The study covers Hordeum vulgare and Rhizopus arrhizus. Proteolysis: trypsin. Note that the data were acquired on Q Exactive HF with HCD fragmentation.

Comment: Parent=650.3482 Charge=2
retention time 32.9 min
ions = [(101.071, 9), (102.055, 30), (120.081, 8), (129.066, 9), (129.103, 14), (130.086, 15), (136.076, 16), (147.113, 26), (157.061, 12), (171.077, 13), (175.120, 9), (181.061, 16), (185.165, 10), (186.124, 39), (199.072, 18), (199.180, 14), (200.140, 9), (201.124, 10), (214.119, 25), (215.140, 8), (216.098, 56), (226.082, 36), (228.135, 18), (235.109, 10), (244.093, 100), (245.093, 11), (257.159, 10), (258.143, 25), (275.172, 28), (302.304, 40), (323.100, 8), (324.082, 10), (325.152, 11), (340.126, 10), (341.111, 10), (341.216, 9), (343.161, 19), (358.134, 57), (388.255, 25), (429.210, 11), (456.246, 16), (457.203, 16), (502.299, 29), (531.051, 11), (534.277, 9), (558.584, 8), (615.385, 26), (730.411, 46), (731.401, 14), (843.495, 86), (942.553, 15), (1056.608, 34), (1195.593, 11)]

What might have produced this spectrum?
NENVLDINLQK
Estimated probability: 99%

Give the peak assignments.
147.11  y1
275.17  y2
388.26  y3
502.30  y4
615.39  y5
730.41  y6
843.50  y7
942.55  y8
1056.61  y9
244.09  b2
358.13  b3
457.20  b4
129.10  y1-H2O
130.09  y1-NH3
257.16  y2-H2O
258.14  y2-NH3
226.08  b2-H2O
340.13  b3-H2O
341.11  b3-NH3
216.10  a2
429.21  a4
186.12  int(NV-CO)
200.14  int(IN-CO)
214.12  int(NV)
228.14  int(IN)
325.15  int(ENV-H2O)
341.22  int(INL)
343.16  int(ENV)
456.25  int(ENVL)
101.07  Imm-Q
102.06  Imm-E

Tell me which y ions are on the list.
y1, y2, y3, y4, y5, y6, y7, y8 and y9.

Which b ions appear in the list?
b2, b3 and b4.